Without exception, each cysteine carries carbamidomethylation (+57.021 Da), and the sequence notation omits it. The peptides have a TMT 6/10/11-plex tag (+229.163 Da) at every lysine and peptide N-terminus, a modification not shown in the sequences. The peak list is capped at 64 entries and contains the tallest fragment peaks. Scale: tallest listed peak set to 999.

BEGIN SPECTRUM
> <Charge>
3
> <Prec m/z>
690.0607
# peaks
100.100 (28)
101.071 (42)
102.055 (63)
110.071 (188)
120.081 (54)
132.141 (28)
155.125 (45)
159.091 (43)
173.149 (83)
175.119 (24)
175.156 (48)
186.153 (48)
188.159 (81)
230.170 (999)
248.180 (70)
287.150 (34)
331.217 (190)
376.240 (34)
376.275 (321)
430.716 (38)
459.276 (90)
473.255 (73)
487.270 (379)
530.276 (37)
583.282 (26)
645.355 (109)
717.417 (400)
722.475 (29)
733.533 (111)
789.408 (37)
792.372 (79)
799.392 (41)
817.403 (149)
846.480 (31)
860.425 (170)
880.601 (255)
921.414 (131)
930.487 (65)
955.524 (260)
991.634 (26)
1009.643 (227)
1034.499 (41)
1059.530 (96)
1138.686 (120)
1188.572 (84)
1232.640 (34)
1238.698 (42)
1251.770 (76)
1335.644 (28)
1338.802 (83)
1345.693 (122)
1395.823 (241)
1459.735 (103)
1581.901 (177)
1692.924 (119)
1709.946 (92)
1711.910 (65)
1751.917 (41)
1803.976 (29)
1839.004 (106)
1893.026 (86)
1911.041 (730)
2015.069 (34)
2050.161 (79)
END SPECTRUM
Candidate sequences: {"EQWGSLEEFKK": 0.99}
Molecular formula: C87[13C]12H153N18[15N]3O26
Calculated monoisotopic mass: 2067.1609 Da
Precursor error: -0.3 ppm
Share of listed intensity explained: 54%
From protein: Superoxide dismutase [Mn/Fe] 1 (sodA, P0A0J1)
Species: Staphylococcus aureus
Measured neutral mass: 2067.160 Da
Order not fixed by the main ion series: none
Fragment assignments:
- tag ion, 230.170
- b2, 487.270
- y1, 376.275
- y3, 880.601
- y8, 1395.823
- y4, 1009.643
- a1, 331.217
- y9, 1581.901
- b5, 817.403
- y5, 1138.686
- y2, 733.533
- a3, 645.355
- b7, 1059.530
- y10, 1709.946
- a2, 459.276
- b8, 1188.572
- y7, 1338.802
- y6, 1251.770
- b6, 930.487
- Imm-E, 102.055
- Imm-F, 120.081
- Imm-W, 159.091
- Imm-Q, 101.071
- b5-H2O, 799.392
- a5, 789.408
- y10-H2O(2+), 846.480
- b9, 1335.644
- y4-H2O, 991.634

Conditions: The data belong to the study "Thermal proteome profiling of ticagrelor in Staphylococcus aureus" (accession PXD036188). The biological source of the sample is Staphylococcus aureus. Cells or lysate treated with ticagrelor doses, heated across a temperature range; soluble protein collected, processed by modified SP3, trypsin-digested, TMT-labelled, analysed by shotgun LC-MS/MS on a Q Exactive Orbitrap. Experimental condition: tmt mix: ticagrelor doses and temperatures (2D thermal proteome profiling). Proteins were proteolysed with trypsin. Spectrometer: Q Exactive.